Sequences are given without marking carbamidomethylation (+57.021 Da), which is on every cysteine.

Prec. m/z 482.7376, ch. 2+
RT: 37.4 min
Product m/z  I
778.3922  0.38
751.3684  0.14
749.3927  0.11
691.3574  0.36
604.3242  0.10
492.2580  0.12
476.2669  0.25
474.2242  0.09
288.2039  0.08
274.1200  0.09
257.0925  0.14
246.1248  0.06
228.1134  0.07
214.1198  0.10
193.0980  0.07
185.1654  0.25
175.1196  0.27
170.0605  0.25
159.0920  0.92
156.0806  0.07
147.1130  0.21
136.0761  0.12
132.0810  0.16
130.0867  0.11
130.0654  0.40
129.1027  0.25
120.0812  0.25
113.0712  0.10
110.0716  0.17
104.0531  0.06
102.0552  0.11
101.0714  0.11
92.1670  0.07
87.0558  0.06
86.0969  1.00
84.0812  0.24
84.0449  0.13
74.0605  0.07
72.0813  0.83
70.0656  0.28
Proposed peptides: {"WSSQGMLR": "99%"}
Formula: C41H65N13O12S; Error: +1.0 ppm; Matched intensity: 45%; Backbone bonds with an ion: 6 of 7; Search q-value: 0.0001
Assigned peaks: 175.1196 y1 | 288.2039 y2 | 476.2669 y4 | 604.3242 y5 | 691.3574 y6 | 778.3922 y7 | 274.1200 b2 | 246.1248 a2 | 474.2242 parent-NH3++ | 84.0449 immonium Q-NH3 | 86.0969 immonium L/I | 101.0714 immonium Q | 104.0531 immonium M | 159.0920 immonium W

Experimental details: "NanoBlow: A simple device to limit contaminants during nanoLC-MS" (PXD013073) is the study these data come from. The sample is from Mus musculus. Cleavage enzyme: trypsin. The spectra come from Q Exactive, and fragmentation was by HCD.